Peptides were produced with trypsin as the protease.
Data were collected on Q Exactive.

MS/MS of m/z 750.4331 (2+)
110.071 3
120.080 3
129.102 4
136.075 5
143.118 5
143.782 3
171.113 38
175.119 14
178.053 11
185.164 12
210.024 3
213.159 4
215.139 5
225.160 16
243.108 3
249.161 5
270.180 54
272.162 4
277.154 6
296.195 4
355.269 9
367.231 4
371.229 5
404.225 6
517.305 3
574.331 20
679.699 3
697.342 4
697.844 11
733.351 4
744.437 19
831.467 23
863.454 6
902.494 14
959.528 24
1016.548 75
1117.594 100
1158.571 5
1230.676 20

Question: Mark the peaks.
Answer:
- y1, 175.119
- y4, 404.225
- y5, 517.305
- y6, 574.331
- y8, 744.437
- y9, 831.467
- y10, 902.494
- y11, 959.528
- y12, 1016.548
- y13, 1117.594
- y14, 1230.676
- b2, 171.113
- b3, 270.180
- a2, 143.118
- int(VI-CO), 185.164
- int(VI), 213.159
- int(IT), 215.139
- int(ITG), 272.162
- int(VITG), 371.229

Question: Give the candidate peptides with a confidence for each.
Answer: VAVITGGASGIGLASAR
ID confidence: 0.99
Other contenders: none